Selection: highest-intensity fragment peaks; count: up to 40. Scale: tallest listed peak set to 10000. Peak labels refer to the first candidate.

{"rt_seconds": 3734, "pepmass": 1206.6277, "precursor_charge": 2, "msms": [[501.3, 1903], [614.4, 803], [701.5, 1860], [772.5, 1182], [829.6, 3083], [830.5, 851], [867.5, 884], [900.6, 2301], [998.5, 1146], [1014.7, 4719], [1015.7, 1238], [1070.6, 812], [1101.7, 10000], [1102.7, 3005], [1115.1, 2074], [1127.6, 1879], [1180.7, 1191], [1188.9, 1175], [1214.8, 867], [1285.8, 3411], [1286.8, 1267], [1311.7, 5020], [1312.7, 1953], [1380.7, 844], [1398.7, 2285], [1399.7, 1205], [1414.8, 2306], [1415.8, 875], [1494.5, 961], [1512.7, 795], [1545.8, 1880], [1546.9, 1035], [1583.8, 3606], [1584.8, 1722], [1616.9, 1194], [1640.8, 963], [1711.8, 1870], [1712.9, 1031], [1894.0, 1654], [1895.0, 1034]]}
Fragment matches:
501.3: y5
614.4: y6
701.5: y7
772.5: y8
829.6: y9
830.5: y9+i
867.5: b7
900.6: y10
998.5: b8
1014.7: y11
1015.7: y11+i
1101.7: y12
1102.7: y12+i
1127.6: b9
1180.7: b10-H2O
1214.8: y13
1285.8: y14
1286.8: y14+i
1311.7: b11
1312.7: b11+i
1380.7: b12-H2O
1398.7: b12
1399.7: b12+i
1414.8: y15
1415.8: y15+i
1512.7: b13
1545.8: y16
1546.9: y16+i
1583.8: b14
1584.8: b14+i
1616.9: y17
1640.8: b15
1711.8: b16
1712.9: b16+i
1894.0: b18-H2O
Putative peptide: LYQVEYAMEAISNAGASIGLLAK (confidence 99%)
Modifications: none | Molecular formula: C108H174N26O34S | Theoretical neutral mass: 2411.2406 Da | Explained intensity: 92% | Protein: Proteasome subunit alpha type (CHLRE_10g418100v5, A8ID63) | Position in protein: 18-40 | Observed mass: 2411.241 Da | Order not shown by the fragments: L1-Y6, G19-K23

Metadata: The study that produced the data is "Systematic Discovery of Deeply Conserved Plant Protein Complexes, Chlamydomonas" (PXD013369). Sample from Chlamydomonas reinhardtii. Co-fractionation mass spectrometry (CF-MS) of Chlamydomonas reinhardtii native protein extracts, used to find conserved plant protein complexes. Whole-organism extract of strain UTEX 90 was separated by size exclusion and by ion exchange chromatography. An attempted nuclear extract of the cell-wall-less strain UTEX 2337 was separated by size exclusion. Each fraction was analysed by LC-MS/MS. Experimental condition: run type: fraction series; material: whole cells; fraction: 50. The digestion used trypsin. The peptide ions were fragmented by CID. Fragment m/z values are accurate only to about 0.5.